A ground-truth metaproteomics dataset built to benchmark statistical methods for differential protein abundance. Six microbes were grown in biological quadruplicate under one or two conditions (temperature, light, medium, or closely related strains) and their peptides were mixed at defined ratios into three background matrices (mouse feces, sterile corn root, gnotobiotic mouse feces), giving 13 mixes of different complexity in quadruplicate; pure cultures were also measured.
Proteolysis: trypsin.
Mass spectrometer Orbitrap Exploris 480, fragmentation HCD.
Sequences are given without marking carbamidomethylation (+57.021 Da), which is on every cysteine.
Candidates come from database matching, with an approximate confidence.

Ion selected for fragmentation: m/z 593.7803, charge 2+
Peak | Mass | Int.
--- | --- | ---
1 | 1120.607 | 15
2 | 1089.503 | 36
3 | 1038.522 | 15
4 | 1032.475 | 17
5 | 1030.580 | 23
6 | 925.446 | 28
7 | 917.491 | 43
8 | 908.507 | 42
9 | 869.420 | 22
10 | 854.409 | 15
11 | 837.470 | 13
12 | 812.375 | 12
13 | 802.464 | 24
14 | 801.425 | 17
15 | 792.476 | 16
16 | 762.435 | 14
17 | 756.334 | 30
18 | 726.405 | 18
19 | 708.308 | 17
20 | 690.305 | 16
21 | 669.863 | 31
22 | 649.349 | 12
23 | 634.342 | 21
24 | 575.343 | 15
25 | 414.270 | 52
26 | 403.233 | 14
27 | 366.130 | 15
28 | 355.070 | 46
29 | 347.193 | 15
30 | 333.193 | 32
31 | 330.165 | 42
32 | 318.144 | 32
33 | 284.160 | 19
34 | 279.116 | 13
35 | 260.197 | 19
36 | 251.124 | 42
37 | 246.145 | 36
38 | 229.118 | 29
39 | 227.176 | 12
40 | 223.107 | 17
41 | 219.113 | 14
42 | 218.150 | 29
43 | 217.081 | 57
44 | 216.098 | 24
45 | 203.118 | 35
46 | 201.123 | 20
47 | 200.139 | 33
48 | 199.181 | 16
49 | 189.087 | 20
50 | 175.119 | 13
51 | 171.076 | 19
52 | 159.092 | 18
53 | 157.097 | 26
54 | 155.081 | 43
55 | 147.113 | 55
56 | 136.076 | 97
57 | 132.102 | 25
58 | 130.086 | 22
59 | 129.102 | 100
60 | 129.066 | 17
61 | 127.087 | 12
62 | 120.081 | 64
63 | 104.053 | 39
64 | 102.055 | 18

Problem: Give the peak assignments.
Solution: 147.113: y1; 333.193: y2; 756.334: y5; 869.420: y6; 1032.475: y7; 1089.503: y8; 155.081: b2; 318.144: b3; 129.102: y1-H2O; 130.086: y1-NH3; 127.087: a2; 102.055: Imm-E; 104.053: Imm-M; 136.076: Imm-Y; 159.092: Imm-W

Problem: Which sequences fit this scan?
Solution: PGYIMYEWK (0.99)